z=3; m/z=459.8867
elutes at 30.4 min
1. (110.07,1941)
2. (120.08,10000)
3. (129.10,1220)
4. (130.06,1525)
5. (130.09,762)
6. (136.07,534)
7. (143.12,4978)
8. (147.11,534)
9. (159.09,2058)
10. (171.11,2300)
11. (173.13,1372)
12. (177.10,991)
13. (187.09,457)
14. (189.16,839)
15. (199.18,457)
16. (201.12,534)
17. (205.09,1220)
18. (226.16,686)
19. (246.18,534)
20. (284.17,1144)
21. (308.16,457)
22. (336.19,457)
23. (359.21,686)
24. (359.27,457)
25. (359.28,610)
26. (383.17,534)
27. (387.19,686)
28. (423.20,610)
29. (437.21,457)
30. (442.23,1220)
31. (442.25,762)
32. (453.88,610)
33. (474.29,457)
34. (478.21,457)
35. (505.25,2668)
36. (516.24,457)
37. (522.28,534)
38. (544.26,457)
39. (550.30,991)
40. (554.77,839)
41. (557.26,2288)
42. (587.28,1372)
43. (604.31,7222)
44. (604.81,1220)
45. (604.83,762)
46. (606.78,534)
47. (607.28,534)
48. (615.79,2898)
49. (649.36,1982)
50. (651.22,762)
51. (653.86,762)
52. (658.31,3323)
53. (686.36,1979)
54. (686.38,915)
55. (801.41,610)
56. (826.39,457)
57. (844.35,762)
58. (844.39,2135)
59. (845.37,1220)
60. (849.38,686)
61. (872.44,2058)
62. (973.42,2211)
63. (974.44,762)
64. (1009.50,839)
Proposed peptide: FGSIEWTDGTHK
Est. probability: 99%
Mods: none
Molecular formula: C62H88N16O20
Error: +1.6 ppm
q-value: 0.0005
Measured neutral mass: 1376.638 Da
Fragment annotation: {"110.07": "Imm-H", "120.08": "Imm-F", "129.10": "y1-H2O", "130.09": "y1-NH3", "147.11": "y1", "159.09": "Imm-W", "173.13": "int SI-CO", "177.10": "a2", "187.09": "b2-H2O", "201.12": "int SI", "205.09": "b2", "284.17": "y2", "442.25": "y4", "453.88": "p-H2O³⁺", "478.21": "y8-H2O²⁺", "516.24": "b5-H2O", "557.26": "y5", "587.28": "y10²⁺", "606.78": "y11-H2O²⁺", "607.28": "y11-NH3²⁺", "615.79": "y11²⁺", "658.31": "y6", "826.39": "y7-H2O", "844.39": "y7", "973.42": "y8"}

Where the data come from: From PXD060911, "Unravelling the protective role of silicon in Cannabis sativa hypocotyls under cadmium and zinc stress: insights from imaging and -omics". This one is from Cannabis sativa. Conditions of this sample: material: hypocotyl; treatment: cadmium + silicon. Enzyme: trypsin. The instrument in this experiment was TripleTOF 6600; ions were fragmented by CID.